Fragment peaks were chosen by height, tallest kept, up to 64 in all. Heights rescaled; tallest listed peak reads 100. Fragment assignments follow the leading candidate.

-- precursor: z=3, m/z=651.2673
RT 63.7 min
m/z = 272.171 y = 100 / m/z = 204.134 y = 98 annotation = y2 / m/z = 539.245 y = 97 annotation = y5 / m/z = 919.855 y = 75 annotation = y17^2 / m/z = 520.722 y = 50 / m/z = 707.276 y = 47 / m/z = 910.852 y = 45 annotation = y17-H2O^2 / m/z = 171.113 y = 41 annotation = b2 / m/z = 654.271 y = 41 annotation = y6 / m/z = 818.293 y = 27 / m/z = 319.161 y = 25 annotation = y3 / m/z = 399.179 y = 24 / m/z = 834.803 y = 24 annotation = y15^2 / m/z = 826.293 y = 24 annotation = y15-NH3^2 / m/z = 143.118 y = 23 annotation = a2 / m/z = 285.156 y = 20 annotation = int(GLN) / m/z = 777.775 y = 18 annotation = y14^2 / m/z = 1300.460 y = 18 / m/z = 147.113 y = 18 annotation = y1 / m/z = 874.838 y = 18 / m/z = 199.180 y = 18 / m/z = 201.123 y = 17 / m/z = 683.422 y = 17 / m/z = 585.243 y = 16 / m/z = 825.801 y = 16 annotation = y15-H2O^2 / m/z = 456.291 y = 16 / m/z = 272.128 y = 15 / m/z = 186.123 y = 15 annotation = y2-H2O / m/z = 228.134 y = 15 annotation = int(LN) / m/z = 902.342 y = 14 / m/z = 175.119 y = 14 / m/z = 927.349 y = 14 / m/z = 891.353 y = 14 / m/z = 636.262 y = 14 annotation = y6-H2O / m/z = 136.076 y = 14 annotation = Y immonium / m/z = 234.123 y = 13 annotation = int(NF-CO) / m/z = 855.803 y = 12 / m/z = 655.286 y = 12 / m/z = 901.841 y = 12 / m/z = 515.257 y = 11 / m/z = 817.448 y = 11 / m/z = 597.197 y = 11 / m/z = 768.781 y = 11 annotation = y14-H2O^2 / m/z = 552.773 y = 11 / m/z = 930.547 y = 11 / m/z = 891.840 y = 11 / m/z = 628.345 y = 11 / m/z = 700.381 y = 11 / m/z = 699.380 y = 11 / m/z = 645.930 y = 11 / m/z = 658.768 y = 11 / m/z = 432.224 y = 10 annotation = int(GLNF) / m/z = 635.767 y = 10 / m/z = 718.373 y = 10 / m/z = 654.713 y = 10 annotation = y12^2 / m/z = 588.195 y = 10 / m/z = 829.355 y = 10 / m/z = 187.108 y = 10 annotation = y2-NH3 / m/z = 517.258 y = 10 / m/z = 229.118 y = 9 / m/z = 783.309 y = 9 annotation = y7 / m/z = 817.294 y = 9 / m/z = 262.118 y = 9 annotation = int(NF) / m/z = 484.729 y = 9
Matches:
  IGLNFVDAGDEEDGYDGK with a calcium ion in place of two protons (+37.947 Da) (unlocalised) (good, 90%)

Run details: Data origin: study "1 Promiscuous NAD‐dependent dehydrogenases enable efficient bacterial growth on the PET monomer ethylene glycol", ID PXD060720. Organism: Paracoccus denitrificans SD1. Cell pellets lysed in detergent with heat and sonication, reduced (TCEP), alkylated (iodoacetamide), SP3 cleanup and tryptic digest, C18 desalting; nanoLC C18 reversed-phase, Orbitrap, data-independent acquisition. The sample was digested using trypsin. Spectra from Orbitrap Exploris 480, fragmentation method HCD.